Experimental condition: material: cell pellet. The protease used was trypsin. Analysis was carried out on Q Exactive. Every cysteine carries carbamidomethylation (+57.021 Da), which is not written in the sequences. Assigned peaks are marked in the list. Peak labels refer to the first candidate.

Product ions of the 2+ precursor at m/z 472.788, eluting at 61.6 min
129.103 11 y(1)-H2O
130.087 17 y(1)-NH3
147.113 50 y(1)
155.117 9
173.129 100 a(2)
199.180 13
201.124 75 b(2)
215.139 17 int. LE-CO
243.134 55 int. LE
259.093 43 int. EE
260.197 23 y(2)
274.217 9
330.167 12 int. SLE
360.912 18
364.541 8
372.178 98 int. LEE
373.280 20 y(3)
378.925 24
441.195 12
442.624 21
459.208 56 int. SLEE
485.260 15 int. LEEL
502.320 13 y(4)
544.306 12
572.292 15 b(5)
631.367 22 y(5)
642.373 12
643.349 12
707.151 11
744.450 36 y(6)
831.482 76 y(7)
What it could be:
* LSLEELIK, probability 50%
* LSIEEIIK, probability 50%
I/L variants: identical fragment masses.